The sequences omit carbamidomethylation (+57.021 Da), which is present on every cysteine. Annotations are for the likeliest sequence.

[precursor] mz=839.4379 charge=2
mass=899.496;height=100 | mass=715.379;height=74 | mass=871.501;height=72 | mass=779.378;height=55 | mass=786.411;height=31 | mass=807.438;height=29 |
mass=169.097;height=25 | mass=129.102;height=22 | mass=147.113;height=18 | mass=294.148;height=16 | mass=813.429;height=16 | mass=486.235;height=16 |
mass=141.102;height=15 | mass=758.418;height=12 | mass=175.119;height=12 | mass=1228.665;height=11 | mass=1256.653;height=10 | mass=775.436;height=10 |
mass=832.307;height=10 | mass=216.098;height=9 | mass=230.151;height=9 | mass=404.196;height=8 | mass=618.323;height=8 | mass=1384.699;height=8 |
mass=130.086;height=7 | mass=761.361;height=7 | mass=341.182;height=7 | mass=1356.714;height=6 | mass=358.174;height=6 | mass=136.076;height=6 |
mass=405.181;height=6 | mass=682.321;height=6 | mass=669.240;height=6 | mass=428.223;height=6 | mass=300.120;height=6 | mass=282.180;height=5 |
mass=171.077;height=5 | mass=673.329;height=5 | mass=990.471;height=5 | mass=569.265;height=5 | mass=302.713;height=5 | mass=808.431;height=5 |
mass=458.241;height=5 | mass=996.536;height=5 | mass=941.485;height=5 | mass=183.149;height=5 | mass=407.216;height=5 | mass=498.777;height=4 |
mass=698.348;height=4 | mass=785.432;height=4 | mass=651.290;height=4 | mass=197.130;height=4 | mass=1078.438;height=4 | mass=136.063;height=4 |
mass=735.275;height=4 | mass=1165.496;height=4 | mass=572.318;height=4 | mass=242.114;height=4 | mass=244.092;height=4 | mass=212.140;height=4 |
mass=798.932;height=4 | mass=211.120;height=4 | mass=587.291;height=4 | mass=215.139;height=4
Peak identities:
y1 +K: 147.113
y2 +M(+15.99): 294.148
y5 +PYQ: 682.321
y6 +P: 779.378
b4: 428.223
b7 +TSG: 673.329
b8 +L: 786.411
b9 +I: 899.496
b10 +P: 996.536
b10 2+: 498.777
b12 +PY: 1256.653
b13 +Q: 1384.699
y1-H2O: 129.102
y1-NH3: 130.086
y2-CH4SO: 230.151
y3-H2O: 404.196
y3-NH3: 405.181
y5-CH4SO: 618.323
y6-CH4SO: 715.379
b2-NH3: 211.120
a8: 758.418
a9: 871.501
a12: 1228.665
precursor-CH4SO 2+: 807.438
int(PPY): 358.174
int(PPYQ): 486.235
imm. Y: 136.076
Best candidate: ARAETSGLIPPYQM(+15.99)K, probability 99%
Mods: oxidation on M14
Elemental formula: C73H120N20O23S
Calculated mass: 1676.8556 Da
Precursor mass error: +3.4 ppm
Matched intensity: 70%
Order not fixed by the main ion series: A1-E4, T5-G7, P11-Y12

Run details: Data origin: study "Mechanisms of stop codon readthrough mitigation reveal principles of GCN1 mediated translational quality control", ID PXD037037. Organisms in this study: Caenorhabditis elegans and Homo sapiens. Proteins were cut into peptides with trypsin. Fragment spectra were generated by HCD and measured on Q Exactive HF.